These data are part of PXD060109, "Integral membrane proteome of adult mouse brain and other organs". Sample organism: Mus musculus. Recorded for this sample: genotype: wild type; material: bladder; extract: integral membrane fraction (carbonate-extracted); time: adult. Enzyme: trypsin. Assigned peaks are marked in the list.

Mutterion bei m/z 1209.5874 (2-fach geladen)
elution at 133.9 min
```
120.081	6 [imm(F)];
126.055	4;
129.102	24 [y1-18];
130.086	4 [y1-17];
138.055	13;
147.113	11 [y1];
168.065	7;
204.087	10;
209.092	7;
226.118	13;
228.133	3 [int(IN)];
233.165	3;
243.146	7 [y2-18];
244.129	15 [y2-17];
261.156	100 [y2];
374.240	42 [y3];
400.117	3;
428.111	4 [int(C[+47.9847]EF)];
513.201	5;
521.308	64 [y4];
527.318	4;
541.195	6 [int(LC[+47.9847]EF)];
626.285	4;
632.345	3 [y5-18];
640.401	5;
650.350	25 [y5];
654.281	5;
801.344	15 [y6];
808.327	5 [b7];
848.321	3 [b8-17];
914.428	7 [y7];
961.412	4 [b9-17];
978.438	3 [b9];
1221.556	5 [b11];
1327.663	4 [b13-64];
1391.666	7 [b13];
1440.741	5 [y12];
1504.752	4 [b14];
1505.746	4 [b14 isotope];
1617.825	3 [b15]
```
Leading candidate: IGNNFM[+15.9949]DGLKDGIILC[+47.9847]EFINK
Reliability: good, 90%
Modified residues: oxidation on M6 and trioxidation on C16; Explained intensity: 82%; Cleavages seen: 11 of 20; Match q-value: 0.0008; Measured neutral mass: 2417.160 Da; Order not fixed by the main ion series: I1-D7, G8-L9, K10-D11, G12-I13